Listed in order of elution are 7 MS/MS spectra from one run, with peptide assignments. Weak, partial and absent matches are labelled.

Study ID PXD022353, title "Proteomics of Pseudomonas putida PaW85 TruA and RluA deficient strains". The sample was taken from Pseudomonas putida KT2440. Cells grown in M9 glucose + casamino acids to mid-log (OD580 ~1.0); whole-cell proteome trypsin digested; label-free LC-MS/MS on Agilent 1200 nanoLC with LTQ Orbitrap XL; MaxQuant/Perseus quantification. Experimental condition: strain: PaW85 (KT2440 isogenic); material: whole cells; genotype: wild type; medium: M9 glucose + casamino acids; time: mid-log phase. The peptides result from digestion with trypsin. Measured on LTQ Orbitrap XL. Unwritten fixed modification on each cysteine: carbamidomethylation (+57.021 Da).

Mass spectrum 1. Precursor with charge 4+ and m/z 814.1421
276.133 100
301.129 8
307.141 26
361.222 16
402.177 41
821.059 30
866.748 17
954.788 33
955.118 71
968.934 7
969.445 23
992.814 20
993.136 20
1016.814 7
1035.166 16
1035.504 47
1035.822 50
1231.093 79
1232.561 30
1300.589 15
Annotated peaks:
| m/z | ion |
|---|---|
| 307.141 | y2 +CK |
| 1300.589 | y10 |
| 968.934 | y15^2+ |
| 1231.093 | y20^2+ |
| 821.059 | y20^3+ |
| 866.748 | y21^3+ +H |
| 954.788 | y23^3+ +TY |
| 1035.166 | y26^3+ +GAI |
| 276.133 | b3 +FGA |
| 1035.504 | b26^3+ |
| 301.129 | internal-YH |
| 402.177 | internal-TYH |
| 955.118 | y23^3+ iso1 |
Proposed sequence: FGAITYHPVAEKFDINFDESYIRTECK with an M+3 precursor
Match probability: 85%
Other possibilities: none of these [15%]
Molecular formula: C148H216N36O45S
Monoisotopic mass: 3249.5441 Da
Explained intensity: 75%
Source protein: Protein OrfX2/OrfX3/P47 domain-containing protein (PP_2006, Q88LC9)

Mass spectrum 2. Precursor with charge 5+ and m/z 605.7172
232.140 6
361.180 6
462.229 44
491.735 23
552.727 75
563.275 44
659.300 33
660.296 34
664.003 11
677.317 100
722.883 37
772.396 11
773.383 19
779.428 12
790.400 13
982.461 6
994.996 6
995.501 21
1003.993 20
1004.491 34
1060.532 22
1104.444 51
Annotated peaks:
| m/z | ion |
|---|---|
| 232.140 | y2 +GR |
| 361.180 | y3 +E |
| 462.229 | y4 +T |
| 563.275 | y5 +T |
| 677.317 | y6 +N |
| 790.400 | y7 +I |
| 1003.993 | b18^2+ |
| 1060.532 | b19^2+ +L |
| 659.300 | y6-18 |
| 660.296 | y6-17 |
| 772.396 | y7-18 |
| 773.383 | y7-17 |
| 722.883 | b13-18^2+ |
| 994.996 | b18-18^2+ |
| 995.501 | b18-18^2+ iso1 |
| 1004.491 | b18^2+ iso1 |
Proposed sequence: VTEGRPHVVDMIKNDEVSLIINTTEGR with an M+2 precursor
Match probability: 85%
Other possibilities: none of these [15%]
Molecular formula: C128H216N38O44S
Monoisotopic mass: 3021.5553 Da
Explained intensity: 72%
Source protein: Carbamoyl phosphate synthase large chain (carB, Q88DU6)

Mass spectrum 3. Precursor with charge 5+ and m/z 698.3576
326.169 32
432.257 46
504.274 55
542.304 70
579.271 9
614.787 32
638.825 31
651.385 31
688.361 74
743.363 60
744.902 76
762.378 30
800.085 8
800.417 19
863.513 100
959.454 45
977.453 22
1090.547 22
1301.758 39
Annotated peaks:
| m/z | ion |
|---|---|
| 542.304 | y6 |
| 579.271 | y11^2+ |
| 614.787 | y12^2+ +A |
| 762.378 | y22^3+ |
| 800.085 | y23^3+ +L |
| 743.363 | b7 |
| 977.453 | b9 +FS |
| 1090.547 | b10 +I |
| 959.454 | b9-18 |
| 800.417 | y23^3+ iso1 |
Proposed sequence: RAVEGTEFSILNDAFKGPTLIAFSN[Deamidated]EHPGAAAR
Match probability: 50%
Other possibilities: none of these [50%]

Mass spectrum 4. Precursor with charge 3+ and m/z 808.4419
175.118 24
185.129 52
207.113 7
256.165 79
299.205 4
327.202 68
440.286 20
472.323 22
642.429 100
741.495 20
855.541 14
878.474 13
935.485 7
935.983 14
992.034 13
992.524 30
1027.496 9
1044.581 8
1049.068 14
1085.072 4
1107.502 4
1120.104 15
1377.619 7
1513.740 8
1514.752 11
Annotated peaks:
| m/z | ion |
|---|---|
| 175.118 | y1 +R |
| 472.323 | y4 +ALL |
| 642.429 | y6 +GI |
| 741.495 | y7 +V |
| 855.541 | y8 +N |
| 1514.752 | y14 |
| 878.474 | y16^2+ +LK |
| 935.983 | y17^2+ +D |
| 992.524 | y18^2+ +I |
| 1049.068 | y19^2+ +I |
| 1120.104 | y21^2+ +AA |
| 185.129 | b2 +AL |
| 256.165 | b3 +A |
| 327.202 | b4 +A |
| 440.286 | b5 +I |
Proposed sequence: ALAAIIDLKGDN[Deamidated]EDQNVGIALLR
Match probability: 70%
Other possibilities: ALAAIIDLKGDNEDQ[Deamidated]NVGIALLR [20%]
Too few site-determining ions to place the modification firmly.
Source protein: Chaperonin GroEL (groEL, Q88N55)

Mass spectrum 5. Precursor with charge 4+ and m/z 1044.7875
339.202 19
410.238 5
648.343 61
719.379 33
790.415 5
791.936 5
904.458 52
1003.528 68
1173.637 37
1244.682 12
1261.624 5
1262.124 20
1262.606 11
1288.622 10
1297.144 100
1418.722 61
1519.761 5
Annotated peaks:
| m/z | ion |
|---|---|
| 648.343 | y6 |
| 719.379 | y7 +A |
| 790.415 | y8 +A |
| 904.458 | y9 +N |
| 1003.528 | y10 +V |
| 1173.637 | y12 +GI |
| 1244.682 | y13 +A |
| 791.936 | y16^2+ +PQL |
| 1261.624 | b23^2+ |
| 1297.144 | b24^2+ +A |
| 1288.622 | b24-17^2+ |
| 339.202 | internal-PQL |
| 410.238 | internal-APQL |
| 1262.124 | b23^2+ iso1 |
Proposed sequence: ATLLNKPVDWTQLDHVTSACAEAAPQLAGIVNAAPSAAFR with an M+1 precursor
Match probability: 55%
Other possibilities: none of these [45%]

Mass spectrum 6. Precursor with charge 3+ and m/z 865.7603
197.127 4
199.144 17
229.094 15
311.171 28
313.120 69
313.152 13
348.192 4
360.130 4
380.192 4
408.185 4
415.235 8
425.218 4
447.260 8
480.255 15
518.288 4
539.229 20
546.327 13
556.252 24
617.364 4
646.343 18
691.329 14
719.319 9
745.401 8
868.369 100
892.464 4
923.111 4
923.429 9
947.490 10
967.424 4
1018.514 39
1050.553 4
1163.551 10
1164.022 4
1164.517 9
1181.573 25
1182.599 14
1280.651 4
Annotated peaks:
| m/z | ion |
|---|---|
| 313.120 | y2 +YM |
| 199.144 | b2 +VV |
| 546.327 | b5 +SFL |
| 617.364 | b6 +A |
| 947.490 | b10 |
| 1018.514 | b11 +A |
| 1181.573 | b12 +Y |
| 1280.651 | b13 +V |
| 415.235 | b4-18 |
| 229.094 | internal-NGG |
| 311.171 | internal-PVN |
| 348.192 | internal-SFL |
| 447.260 | internal-VSFL |
Proposed sequence: VVSFLASDGAAYVTGATVPVNGGM[Oxidation]YM with an M+2 precursor
Match probability: 65%
Other possibilities: VVSFLASDGAAYVTGATVPVN[Deamidated]GGM[Oxidation]YM with an M+1 precursor [25%]
The 1 Da shift has two readings: isotope or deamidation.
Source protein: 3-oxoacyl-[acyl-carrier-protein] reductase (fabG, Q88LL6)

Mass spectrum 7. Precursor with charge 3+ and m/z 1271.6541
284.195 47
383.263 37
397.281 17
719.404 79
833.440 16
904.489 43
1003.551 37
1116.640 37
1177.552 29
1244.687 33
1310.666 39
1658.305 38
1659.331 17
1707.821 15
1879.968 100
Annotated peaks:
| m/z | ion |
|---|---|
| 719.404 | y7 |
| 833.440 | y8 +N |
| 904.489 | y9 +A |
| 1003.551 | y10 +V |
| 1116.640 | y11 +L |
| 1244.687 | y12 +Q |
| 1310.666 | y24^2+ |
| 1658.305 | y30^2+ |
| 1707.821 | y31^2+ +V |
| 284.195 | b3 +LGI |
| 397.281 | b4 +L |
| 383.263 | internal-GILV |
Proposed sequence: LGILVGSDSWYPEN[Deamidated]HQQLTEQAVQLVANPAFLSGK with an M+2 precursor
Match probability: 50%
Other possibilities: LGILVGSDSWYPENHQQLTEQ[Deamidated]AVQLVANPAFLSGK with an M+2 precursor [15%]; LGILVGSDSWYPENHQQ[Deamidated]LTEQAVQLVANPAFLSGK with an M+2 precursor [15%]; LGILVGSDSWYPENHQ[Deamidated]QLTEQAVQLVANPAFLSGK with an M+2 precursor [10%]
Source protein: CN hydrolase domain-containing protein (PP_2005, Q88LD0)